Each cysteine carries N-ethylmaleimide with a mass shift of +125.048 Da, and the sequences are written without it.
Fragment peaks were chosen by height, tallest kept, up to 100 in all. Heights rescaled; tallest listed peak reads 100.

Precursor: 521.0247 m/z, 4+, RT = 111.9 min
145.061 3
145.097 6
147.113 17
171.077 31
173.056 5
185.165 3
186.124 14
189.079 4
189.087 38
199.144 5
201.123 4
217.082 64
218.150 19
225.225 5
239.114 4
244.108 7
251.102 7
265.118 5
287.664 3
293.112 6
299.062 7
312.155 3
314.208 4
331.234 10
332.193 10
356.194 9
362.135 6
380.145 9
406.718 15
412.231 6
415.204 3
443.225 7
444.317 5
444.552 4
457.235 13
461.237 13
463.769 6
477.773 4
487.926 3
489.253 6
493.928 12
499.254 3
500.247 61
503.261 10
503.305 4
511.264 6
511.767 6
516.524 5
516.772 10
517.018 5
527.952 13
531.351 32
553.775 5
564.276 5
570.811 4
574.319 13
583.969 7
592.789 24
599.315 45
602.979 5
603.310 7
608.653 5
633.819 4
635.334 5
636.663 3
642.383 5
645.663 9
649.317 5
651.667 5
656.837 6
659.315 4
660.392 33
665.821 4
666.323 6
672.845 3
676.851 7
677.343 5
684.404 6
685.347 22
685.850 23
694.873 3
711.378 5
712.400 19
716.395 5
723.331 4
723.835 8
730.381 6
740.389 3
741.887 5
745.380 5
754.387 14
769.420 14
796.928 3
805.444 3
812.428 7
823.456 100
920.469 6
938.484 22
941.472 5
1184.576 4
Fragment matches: 147.113 is y1 | 186.124 is int GK | 239.114 is int TH | 244.108 is int GW | 287.664 is y5++ | 332.193 is y3 | 356.194 is y6++ | 406.718 is y7++ | 443.225 is y4-H2O | 457.235 is y12+++ | 461.237 is y4 | 477.773 is b9++ | 500.247 is b4 | 503.261 is b13+++ | 516.524 is prec-H2O++++ | 516.772 is prec-NH3++++ | 517.018 is prec-NH3++++ isotope | 527.952 is y14+++ | 564.276 is y9++ | 570.811 is b10++ | 574.319 is y5 | 583.969 is b15+++ | 592.789 is y10++ | 599.315 is b5 | 602.979 is b16+++ | 603.310 is b16+++ isotope | 635.334 is b11++ | 645.663 is b17+++ | 656.837 is y11++ | 676.851 is b12-H2O++ | 677.343 is b12-NH3++ | 684.404 is a6 | 685.347 is y12++ | 685.850 is y12++ isotope | 711.378 is y6 | 712.400 is b6 | 741.887 is y13++ | 745.380 is b13-H2O++ | 754.387 is b13++ | 769.420 is b7 | 812.428 is y7 | 941.472 is y8 | 1184.576 is y10
Matches:
  RVEDVLGKGWETHIEGQK (prob. 0.99)
Calculated monoisotopic mass: 2080.0702 Da; Error: -0.2 ppm; Share of listed intensity explained: 45%; Bonds covered: 14 of 17; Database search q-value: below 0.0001; Organism: Drosophila melanogaster; Order taken from the database: R1-D4

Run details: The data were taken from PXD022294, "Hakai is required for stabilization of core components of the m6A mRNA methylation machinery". Sample origin: Drosophila melanogaster. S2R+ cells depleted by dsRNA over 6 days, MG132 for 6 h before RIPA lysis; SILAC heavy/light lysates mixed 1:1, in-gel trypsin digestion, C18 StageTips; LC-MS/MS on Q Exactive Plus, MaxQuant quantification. Recorded for this sample: strain: S2R+; material: cells; genotype: control knockdown (lacZ dsRNA). Peptides were generated by digestion with trypsin. These are HCD spectra acquired on Q Exactive Plus.